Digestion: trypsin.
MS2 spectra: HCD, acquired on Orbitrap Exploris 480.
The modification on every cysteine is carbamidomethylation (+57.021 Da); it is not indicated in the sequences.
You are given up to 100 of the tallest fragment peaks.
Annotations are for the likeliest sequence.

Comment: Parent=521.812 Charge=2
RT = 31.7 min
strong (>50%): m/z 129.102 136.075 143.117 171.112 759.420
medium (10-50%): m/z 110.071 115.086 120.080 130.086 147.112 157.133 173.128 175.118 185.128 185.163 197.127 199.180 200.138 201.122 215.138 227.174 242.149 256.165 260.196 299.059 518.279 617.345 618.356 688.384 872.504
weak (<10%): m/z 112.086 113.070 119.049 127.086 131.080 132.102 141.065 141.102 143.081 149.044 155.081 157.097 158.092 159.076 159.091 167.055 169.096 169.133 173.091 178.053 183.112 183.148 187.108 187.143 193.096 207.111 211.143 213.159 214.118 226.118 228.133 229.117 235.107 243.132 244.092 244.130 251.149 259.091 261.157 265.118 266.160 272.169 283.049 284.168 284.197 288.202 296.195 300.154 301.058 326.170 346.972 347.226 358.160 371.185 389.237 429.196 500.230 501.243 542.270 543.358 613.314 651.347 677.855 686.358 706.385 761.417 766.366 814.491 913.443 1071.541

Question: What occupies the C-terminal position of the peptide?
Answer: Lysine [K].

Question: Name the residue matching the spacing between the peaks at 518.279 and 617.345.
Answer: The residue matching the gap of 99.066 is valine (V), residue mass 99.068.

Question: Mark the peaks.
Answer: y1 at 147.112, y2 at 260.196, y3 at 389.237, y4 at 518.279, y5 at 617.345, y6 at 688.384, y7 at 759.420, y8 at 872.504, b2 at 171.112, b3 at 284.197, y1-H2O at 129.102, y1-NH3 at 130.086, a2 at 143.117, internal AAV at 242.149, internal IAA at 256.165, internal AVE at 300.154, internal VEE at 358.160, internal AVEE at 429.196

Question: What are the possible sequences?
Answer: AVIAAVEELK (confidence 99%)

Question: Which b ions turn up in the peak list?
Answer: b2 and b3.